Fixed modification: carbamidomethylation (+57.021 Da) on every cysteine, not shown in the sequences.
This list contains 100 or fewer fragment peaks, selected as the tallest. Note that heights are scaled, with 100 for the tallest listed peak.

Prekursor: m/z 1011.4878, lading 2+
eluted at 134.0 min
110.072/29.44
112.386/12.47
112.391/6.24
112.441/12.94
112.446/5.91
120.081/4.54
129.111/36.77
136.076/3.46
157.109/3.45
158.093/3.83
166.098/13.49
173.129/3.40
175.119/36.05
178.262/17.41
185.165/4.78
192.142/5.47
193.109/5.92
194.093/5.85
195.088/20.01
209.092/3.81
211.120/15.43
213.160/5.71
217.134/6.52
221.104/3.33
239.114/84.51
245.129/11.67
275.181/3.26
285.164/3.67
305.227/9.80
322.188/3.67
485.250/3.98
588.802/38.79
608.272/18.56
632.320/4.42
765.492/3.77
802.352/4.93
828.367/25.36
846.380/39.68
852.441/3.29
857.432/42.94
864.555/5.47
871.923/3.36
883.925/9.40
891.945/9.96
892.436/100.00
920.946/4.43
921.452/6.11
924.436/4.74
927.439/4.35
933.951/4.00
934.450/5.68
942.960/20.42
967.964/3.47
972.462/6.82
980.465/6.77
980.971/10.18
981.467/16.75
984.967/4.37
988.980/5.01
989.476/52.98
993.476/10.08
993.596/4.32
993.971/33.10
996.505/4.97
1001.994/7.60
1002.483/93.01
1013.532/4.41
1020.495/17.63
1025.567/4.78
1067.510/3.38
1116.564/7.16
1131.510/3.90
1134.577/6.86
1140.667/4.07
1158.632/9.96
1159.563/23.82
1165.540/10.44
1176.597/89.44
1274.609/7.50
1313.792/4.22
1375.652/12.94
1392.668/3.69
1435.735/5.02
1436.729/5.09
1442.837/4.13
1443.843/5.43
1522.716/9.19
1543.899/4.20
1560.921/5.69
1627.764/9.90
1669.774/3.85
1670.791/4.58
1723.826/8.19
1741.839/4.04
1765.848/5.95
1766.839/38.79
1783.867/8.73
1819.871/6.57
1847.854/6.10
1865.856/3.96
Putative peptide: HTPFFTN(deam)YRPQFYFR
Reliability: 99%
Not ruled out: nothing close
Formula: C99H128N24O23 | Calculated mass: 2020.9584 Da | Precursor error: +1.3 ppm | Explained intensity: 63% | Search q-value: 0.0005 | Residues the ladder does not order: P3-F5, T6-N7, P10-Q11
Annotated peaks:
- 110.072: H immonium
- 120.081: F immonium
- 136.076: Y immonium
- 157.109: y1-H2O
- 158.093: y1-NH3
- 175.119: y1
- 211.120: a2
- 217.134: PF-CO internal
- 221.104: b2-H2O
- 239.114: b2
- 245.129: PF internal
- 322.188: y2
- 485.250: y3
- 588.802: y8++
- 608.272: PFFTN(deam) internal
- 632.320: y4
- 828.367: b7-H2O
- 846.380: b7
- 857.432: y6
- 883.925: y13-NH3++
- 892.436: y13++
- 924.436: b14++
- 933.951: y14-H2O++
- 934.450: y14-NH3++
- 942.960: y14++
- 996.505: y7-NH3
- 1002.483: p-H2O++
- 1013.532: y7
- 1159.563: y8-NH3
- 1165.540: b9
- 1176.597: y8
- 1274.609: y9-NH3
- 1375.652: y10-NH3
- 1392.668: y10
- 1522.716: y11-NH3
- 1669.774: y12-NH3
- 1670.791: y12-NH3 isotope
- 1765.848: y13-H2O
- 1766.839: y13-NH3
- 1783.867: y13
- 1819.871: a14
- 1847.854: b14

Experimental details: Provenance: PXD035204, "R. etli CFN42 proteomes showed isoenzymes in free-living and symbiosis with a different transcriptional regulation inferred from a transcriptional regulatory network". Sample origin: Rhizobium etli CFN 42. Sample conditions: strain: CFN42; material: free-living cells; setting: free-living culture; time: 6 h growth; medium: minimal medium with ammonium chloride and succinate. Protease for the digest: trypsin. The peptide ions were fragmented by HCD; the mass spectrometer was LTQ.